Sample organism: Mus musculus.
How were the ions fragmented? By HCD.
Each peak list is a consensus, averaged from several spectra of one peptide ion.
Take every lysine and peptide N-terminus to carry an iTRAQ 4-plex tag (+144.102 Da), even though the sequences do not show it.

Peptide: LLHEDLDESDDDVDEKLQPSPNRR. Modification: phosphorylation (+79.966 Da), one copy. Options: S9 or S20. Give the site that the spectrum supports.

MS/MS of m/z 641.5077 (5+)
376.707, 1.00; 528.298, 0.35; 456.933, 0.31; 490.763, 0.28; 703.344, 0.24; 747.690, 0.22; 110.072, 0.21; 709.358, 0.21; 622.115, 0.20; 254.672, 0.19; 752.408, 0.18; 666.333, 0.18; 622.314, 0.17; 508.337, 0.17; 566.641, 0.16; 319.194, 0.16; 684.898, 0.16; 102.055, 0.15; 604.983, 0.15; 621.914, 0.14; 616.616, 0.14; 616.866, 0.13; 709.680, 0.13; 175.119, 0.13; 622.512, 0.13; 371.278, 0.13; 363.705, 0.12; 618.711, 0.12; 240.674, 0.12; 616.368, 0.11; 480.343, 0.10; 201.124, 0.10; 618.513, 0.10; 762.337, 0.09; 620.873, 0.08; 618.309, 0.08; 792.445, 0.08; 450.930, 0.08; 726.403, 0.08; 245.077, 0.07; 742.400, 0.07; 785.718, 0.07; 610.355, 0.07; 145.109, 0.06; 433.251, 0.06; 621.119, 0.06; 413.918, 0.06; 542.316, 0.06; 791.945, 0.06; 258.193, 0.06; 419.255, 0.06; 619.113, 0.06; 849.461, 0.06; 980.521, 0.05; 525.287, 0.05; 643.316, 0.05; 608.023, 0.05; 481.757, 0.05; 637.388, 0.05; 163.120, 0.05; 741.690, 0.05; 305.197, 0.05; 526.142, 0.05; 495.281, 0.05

Modified at S9: LLHEDLDES(+79.97)DDDVDEKLQPSPNRR. What is seen for y10+++ at 456.933, y12+++ at 528.298 and y13+++ at 566.641 fits S9 and does not fit S20.

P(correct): 99%
Labelled peaks: 102.055 -> Imm-E; 110.072 -> Imm-H; 145.109 -> intact tag; 175.119 -> y1; 245.077 -> int. ED; 254.672 -> b3++; 258.193 -> b1; 319.194 -> b4++; 363.705 -> y6++; 371.278 -> b2; 376.707 -> b5++; 413.918 -> y9+++; 433.251 -> b6++; 456.933 -> y10+++; 480.343 -> a3; 481.757 -> b7-H2O++; 490.763 -> b7++; 495.281 -> y11+++; 508.337 -> b3; 525.287 -> y4-NH3; 528.298 -> y12+++; 542.316 -> y4; 566.641 -> y13+++; 604.983 -> y14+++; 621.914 -> prec-H3PO4^5; 622.115 -> prec-H3PO4^5 M+1; 622.314 -> prec-H3PO4^5 M+2; 622.512 -> prec-H3PO4^5 M+3; 684.898 -> y10++; 726.403 -> y6; 752.408 -> b5; 762.337 -> b12-H3PO4++; 791.945 -> y12++; 792.445 -> y12++ M+1; 849.461 -> y13++; 980.521 -> b7